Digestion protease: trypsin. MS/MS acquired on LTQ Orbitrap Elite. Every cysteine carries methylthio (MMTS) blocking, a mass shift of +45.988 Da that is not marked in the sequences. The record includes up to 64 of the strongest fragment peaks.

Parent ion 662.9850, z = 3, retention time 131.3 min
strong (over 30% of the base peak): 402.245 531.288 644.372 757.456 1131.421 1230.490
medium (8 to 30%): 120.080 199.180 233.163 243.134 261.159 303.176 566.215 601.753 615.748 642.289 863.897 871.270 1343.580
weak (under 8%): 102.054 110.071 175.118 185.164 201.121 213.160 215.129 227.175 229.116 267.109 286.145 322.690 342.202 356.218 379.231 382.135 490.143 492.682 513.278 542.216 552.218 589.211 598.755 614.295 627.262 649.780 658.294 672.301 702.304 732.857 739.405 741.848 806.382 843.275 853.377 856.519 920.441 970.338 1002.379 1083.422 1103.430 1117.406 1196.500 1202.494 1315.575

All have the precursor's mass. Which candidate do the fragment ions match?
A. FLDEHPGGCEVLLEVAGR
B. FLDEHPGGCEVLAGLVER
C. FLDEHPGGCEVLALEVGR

A, sequence FLDEHPGGCEVLLEVAGR. For the b and y ions, the match counts are 21 for A, 19 for B and 19 for C.

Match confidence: almost certain, 99%
Peak annotations: immonium E 102.054, immonium H 110.071, immonium F 120.080, y1 175.118, VL-CO internal 185.164, LL-CO internal 199.180, VL internal 213.160, LL internal 227.175, a2 233.163, LE internal 243.134, b2 261.159, EH internal 267.109, y3 303.176, y6++ 322.690, EVL internal 342.202, LLE internal 356.218, y7++ 379.231, DEH internal 382.135, y4 402.245, PGGCE internal 490.143, y5-H2O 513.278, y5 531.288, b10++ 566.215, PGGCEV internal 589.211, a5 614.295, b11++ 615.748, b5 642.289, y6 644.372, y14-H2O++ 732.857, y7 757.456, y15++ 806.382, b8 853.377, y8 856.519, y16++ 863.897, y17++ 920.441, b9 1002.379, a10 1103.430, b10 1131.421, a11 1202.494, b11 1230.490, a12 1315.575, b12 1343.580